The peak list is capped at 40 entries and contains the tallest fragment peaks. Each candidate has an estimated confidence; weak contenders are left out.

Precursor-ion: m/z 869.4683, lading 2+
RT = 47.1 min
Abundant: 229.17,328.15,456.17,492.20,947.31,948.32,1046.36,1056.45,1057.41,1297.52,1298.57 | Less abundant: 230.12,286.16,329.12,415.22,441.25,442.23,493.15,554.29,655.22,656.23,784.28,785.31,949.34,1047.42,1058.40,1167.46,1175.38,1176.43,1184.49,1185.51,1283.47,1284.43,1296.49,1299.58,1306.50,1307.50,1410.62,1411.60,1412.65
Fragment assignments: 328.15 b3; 1056.45 y9; 1057.41 y9 iso1; 1297.52 y11; 229.17 b2; 1298.57 y11 iso1; 441.25 b4; 1184.49 y10; 1410.62 y12; 1185.51 y10 iso1; 1167.46 y10-NH3; 554.29 b5; 1306.50 b12-NH3; 1307.50 b12-NH3 iso1; 415.22 y3
Match: NNVILQPLQSDTPYK(+8.01) - 85%
Mods: a heavy SILAC label on K15
Chemical formula: C71[13C]6H124N18[15N]2O25
Calculated mass: 1736.9188 Da
Share of listed intensity explained: 45%
Cleavages seen: 6 of 14
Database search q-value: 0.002
From protein: Collagen alpha-1(XII) chain (COL12A1, A0A4X1UX90)
Protein's organism: Sus scrofa
Order not fixed by the main ion series: P7-T12, P13-K15

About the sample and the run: Sampled organism(s): Sus scrofa domesticus. Sample details: material: articular cartilage explant; medium: SILAC DMEM with 10% dialyzed FBS, heavy arginine and lysine. Peptides were produced with trypsin as the protease. Spectra were acquired by HCD fragmentation; the instrument was Orbitrap Fusion Lumos. Fragment tolerance: 0.5 m/z.